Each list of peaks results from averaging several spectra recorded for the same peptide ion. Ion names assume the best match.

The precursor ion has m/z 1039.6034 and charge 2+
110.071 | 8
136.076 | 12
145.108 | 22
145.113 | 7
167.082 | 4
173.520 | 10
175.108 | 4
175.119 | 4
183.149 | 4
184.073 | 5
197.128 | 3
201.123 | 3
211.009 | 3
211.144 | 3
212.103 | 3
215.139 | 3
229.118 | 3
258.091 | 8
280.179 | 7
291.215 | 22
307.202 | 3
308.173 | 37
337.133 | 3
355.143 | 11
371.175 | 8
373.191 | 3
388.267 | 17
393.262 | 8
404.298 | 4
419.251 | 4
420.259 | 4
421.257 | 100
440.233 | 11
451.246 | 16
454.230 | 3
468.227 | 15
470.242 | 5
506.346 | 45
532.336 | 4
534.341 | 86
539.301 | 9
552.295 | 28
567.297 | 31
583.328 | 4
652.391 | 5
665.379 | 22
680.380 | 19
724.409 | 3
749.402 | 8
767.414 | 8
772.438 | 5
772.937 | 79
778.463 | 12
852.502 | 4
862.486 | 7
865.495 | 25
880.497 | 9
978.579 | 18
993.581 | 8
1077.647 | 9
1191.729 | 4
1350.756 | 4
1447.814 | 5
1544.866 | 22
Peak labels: y1 = 291.215; y2 = 451.246; y3 = 552.295; y4 = 665.379; y5 = 778.463; y6 = 865.495; y7 = 978.579; y8 = 1077.647; y10 = 1350.756; y11 = 1447.814; y11^2 = 724.409; y12 = 1544.866; y12^2 = 772.937; b1 = 308.173; b2 = 421.257; b3 = 534.341; a1 = 280.179; a2 = 393.262; a3 = 506.346; IP-CO internal = 183.149; LT-H2O internal = 197.128; LS internal = 201.123; IP internal = 211.144; LT internal = 215.139; PC(+57.02) internal = 258.091; PPC(+57.02) internal = 355.143; PC(+57.02)L internal = 371.175; C(+57.02)LV internal = 373.191; IPPC(+57.02) internal = 468.227; PC(+57.02)LV internal = 470.242; PPC(+57.02)LV internal = 567.297; PC(+57.02)LVL internal = 583.328; PPC(+57.02)LVL internal = 680.380; Imm-Y = 136.076; cleaved tag = 145.108
Peptide candidates:
1. (+144.10)-YLIPPC(+57.02)LVLSLLTC(+57.02)K(+144.10) (confidence 99%)
PTMs: an iTRAQ 4-plex tag on the N-terminus, carbamidomethylation on C6, carbamidomethylation on C14 and an iTRAQ 4-plex tag on K15 | Molecular formula: C91[13C]6H164N20[15N]2O23S2 | Residues whose order the peaks leave open: C6-L7

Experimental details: The origin of the sample is Plasmodium falciparum. Note that fragmentation was by HCD.